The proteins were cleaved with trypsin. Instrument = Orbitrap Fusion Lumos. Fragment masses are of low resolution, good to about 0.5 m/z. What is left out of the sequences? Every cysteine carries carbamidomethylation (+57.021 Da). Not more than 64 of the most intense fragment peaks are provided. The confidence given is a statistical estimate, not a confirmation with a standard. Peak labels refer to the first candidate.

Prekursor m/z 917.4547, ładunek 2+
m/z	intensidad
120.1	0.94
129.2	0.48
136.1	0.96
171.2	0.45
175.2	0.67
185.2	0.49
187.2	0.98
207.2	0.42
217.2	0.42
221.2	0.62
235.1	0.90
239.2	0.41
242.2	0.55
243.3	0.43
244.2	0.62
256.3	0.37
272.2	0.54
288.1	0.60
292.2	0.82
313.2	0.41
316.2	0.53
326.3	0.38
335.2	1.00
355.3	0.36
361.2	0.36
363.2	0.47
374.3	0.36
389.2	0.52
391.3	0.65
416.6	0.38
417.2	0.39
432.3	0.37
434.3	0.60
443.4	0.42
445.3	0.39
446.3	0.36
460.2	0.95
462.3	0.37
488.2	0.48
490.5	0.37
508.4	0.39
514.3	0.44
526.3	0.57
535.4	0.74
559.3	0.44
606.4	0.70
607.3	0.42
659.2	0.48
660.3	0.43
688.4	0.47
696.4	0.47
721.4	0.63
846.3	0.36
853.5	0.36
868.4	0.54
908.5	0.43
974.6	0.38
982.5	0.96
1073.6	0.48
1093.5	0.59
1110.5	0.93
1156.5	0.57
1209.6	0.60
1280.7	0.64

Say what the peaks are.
{"y3 +STK": 335.2, "y4 +V": 434.3, "y5 +T": 535.4, "y6 +A": 606.4, "y7 +D": 721.4, "y8 +F": 868.4, "y9 +N": 982.5, "y10 +Q": 1110.5, "y11 +V": 1209.6, "y12 +A": 1280.7, "b2 +FS": 235.1, "b4 +VG": 391.3, "y1-H2O": 129.2, "b2-H2O": 217.2, "a2": 207.2, "parent-H2O^2": 908.5, "imm Y": 136.1}

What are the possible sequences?
FSVGYAVQNFDATVSTK
Confidence in the match: very strong